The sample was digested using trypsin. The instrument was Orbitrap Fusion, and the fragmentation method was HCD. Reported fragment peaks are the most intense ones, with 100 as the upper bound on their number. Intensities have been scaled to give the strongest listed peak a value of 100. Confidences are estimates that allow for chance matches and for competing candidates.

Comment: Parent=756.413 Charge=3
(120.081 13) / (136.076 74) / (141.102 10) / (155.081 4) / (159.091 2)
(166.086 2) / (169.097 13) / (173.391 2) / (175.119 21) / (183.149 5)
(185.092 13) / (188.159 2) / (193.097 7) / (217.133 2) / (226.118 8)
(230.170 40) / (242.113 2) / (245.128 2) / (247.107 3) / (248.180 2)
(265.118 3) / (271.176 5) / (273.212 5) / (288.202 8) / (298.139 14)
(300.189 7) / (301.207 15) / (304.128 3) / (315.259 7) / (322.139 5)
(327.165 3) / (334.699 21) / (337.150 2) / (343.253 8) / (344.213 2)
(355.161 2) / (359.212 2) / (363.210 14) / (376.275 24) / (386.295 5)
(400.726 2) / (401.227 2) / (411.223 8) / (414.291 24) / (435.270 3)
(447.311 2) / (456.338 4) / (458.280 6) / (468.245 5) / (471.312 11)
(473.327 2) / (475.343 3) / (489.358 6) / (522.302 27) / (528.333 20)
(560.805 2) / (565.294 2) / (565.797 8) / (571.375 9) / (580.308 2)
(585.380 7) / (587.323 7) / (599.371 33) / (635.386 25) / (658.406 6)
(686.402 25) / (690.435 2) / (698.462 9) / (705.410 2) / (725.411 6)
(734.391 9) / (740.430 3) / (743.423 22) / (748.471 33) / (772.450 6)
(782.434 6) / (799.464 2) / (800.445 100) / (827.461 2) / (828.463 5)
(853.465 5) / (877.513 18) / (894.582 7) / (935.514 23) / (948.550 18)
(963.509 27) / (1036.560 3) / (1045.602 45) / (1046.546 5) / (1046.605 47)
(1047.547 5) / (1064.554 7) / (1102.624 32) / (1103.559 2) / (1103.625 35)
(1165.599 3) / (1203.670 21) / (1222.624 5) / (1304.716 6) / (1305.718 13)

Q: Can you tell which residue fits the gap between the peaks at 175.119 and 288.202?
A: The interval measures 113.083 and matches leucine or isoleucine (L/I), residue mass 113.084.

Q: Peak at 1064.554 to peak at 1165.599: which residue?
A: Peak-to-peak difference 101.045; matches threonine (T), residue mass 101.048.

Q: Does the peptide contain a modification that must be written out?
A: Yes, modified as follows: a TMT 6/10/11-plex tag on the N-terminus.

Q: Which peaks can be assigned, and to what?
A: 175.12: y1 +R | 288.20: y2 +L | 435.27: y3 +F | 522.30: y4 +S | 635.39: y5 +I | 748.47: y6 +L | 877.51: y7 +E | 948.55: y8 +A | 1045.60: y9 +P | 1102.62: y10 +G | 1203.67: y11 +T | 1304.72: y12 +T | 734.39: y13^2 +Y | 301.21: b1 +[TMT6plex]-A | 414.29: b2 +L | 471.31: b3 +G | 528.33: b4 +G | 599.37: b5 +A | 686.40: b6 +S | 743.42: b7 +G | 800.45: b8 +G | 963.51: b9 +Y | 1064.55: b10 +T | 1165.60: b11 +T | 1222.62: b12 +G | 271.18: y2-NH3 | 725.41: b7-H2O | 782.43: b8-H2O | 1046.55: b10-H2O | 273.21: a1 | 386.30: a2 | 571.38: a5 | 658.41: a6 | 772.45: a8 | 935.51: a9 | 1036.56: a10 | 141.10: internal-PA-CO | 155.08: internal-GP | 169.10: internal-PA | 226.12: internal-GPA | 247.11: internal-YT-H2O | 265.12: internal-YT | 298.14: internal-PAE | 304.13: internal-GYT-H2O | 322.14: internal-GYT | 327.17: internal-TGPA | 355.16: internal-GPAE | 411.22: internal-PAEL | 120.08: imm F | 136.08: imm Y | 230.17: tag ion | 1046.61: y9 13C | 1047.55: b10-H2O 13C | 1103.63: y10 13C

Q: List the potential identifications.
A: [TMT6plex]-ALGGASGGYTTGPAELISFLR (prob. 99%)